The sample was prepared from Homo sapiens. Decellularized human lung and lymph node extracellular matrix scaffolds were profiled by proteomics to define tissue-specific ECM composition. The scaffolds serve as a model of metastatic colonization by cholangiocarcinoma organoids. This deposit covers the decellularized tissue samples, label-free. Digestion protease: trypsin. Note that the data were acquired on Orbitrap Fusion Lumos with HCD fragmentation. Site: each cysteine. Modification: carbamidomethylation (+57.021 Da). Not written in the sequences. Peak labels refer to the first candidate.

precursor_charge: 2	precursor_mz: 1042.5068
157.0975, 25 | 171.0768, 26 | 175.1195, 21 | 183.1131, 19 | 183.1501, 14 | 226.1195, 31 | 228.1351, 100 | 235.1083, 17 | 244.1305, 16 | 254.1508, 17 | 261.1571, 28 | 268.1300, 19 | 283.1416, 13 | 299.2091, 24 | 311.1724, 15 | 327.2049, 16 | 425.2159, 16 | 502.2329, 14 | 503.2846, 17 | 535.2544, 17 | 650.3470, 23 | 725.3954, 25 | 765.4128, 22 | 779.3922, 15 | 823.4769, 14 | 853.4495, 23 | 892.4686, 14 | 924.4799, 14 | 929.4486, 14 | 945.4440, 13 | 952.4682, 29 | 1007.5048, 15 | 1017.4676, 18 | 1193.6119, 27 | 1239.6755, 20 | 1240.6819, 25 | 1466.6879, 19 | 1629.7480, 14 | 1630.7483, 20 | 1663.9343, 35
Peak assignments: 228.14 [b3], 261.16 [y2], 157.10 [b2], 299.21 [a4], 650.35 [y5], 1630.75 [y13 M+1], 1466.69 [y12], 503.28 [y4], 244.13 [y2-NH3], 327.20 [b4], 1007.50 [y8], 779.39 [y6], 502.23 [internal-SWDL], 1629.75 [y13], 892.47 [y7]
Likeliest peptide: VGAVQYADSWDLEFEINK
Probability: 0.99
Mods: none; Elemental formula: C95H138N22O31; Theoretical neutral mass: 2082.9898 Da; Precursor error: +4.4 ppm; Intensity explained: 42%; Bonds covered: 11 of 17; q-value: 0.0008; Protein's organism: Homo sapiens